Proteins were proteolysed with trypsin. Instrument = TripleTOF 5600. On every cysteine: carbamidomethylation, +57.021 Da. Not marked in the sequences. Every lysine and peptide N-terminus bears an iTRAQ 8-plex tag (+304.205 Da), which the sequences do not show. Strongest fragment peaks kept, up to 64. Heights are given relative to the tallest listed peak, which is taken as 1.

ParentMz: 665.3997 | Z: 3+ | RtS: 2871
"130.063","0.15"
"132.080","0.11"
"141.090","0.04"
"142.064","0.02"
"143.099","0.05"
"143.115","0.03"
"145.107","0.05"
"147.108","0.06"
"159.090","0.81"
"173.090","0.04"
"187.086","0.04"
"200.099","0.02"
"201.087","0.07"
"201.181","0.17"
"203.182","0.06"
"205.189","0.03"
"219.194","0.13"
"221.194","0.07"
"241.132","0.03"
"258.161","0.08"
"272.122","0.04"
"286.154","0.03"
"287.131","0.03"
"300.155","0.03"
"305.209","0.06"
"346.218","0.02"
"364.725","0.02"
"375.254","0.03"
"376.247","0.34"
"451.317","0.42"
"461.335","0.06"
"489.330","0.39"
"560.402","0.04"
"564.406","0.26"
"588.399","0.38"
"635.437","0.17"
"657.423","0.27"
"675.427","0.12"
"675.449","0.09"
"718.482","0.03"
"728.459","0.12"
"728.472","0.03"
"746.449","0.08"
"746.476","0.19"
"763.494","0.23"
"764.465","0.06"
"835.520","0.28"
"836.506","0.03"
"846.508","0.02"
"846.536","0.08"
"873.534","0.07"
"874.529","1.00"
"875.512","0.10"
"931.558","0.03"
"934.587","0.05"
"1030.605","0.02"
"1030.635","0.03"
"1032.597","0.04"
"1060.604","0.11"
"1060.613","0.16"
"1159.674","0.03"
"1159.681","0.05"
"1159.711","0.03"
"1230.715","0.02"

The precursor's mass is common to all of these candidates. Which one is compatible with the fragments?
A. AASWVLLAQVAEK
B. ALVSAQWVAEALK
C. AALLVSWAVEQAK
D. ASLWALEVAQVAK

Answer: B
Matches (b and y ions) = 2 for A, 14 for B, 2 for C and 2 for D.

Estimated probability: 99%
Annotation: 159.090 = Imm-W | 173.090 = int. AE-CO | 201.087 = int. AE | 258.161 = int. WV-CO | 272.122 = int. AEA | 286.154 = int. WV | 300.155 = int. VAE | 376.247 = b(1) | 451.317 = y(1) | 461.335 = a(2) | 489.330 = b(2) | 560.402 = a(3) | 564.406 = y(2) | 588.399 = b(3) | 635.437 = y(3) | 657.423 = b(4)-H2O | 675.427 = b(4) | 728.459 = b(5)-H2O | 746.476 = b(5) | 835.520 = y(5) | 846.536 = a(6) | 874.529 = b(6) | 934.587 = y(6) | 1060.613 = b(7) | 1159.681 = b(8) | 1230.715 = b(9)